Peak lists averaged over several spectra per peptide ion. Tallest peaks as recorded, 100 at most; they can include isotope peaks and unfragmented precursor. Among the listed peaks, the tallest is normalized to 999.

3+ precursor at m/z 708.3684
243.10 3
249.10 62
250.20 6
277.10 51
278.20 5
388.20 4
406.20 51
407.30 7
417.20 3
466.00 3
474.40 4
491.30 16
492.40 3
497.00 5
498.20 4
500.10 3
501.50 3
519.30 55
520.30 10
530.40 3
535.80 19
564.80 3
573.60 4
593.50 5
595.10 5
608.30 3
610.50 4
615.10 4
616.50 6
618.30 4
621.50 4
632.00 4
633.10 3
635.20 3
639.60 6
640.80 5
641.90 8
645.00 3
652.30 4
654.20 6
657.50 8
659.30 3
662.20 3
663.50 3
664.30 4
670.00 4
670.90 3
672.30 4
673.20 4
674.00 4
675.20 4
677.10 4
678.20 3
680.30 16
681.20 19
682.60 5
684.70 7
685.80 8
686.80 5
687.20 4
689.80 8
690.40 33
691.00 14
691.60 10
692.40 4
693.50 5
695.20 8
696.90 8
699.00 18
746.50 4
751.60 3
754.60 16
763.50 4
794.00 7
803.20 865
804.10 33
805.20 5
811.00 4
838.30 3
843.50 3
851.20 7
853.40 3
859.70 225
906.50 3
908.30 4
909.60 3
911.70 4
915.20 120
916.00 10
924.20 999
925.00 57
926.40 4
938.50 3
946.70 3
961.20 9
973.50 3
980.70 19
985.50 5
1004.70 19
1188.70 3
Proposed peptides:
1) YIELPFGDEEALKEAVATK, strong
Chemical formula: C97H151N21O32 | Calculated monoisotopic mass: 2122.0834 Da | Bond coverage: 3 of 18 | Order not shown by the fragments: Y1-I2, P5-K19
Fragment assignments: 249.10 -> a2+; 277.10 -> b2+; 406.20 -> b3+; 407.30 -> b3+ M+1; 519.30 -> b4+; 520.30 -> b4+ M+1; 803.20 -> y15++; 859.70 -> y16++ or y8+; 915.20 -> y17-H2O++; 924.20 -> y17++

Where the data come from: Taxon: Rattus norvegicus. Fragmented using CID. Fragment masses are of low resolution, good to about 0.5 m/z.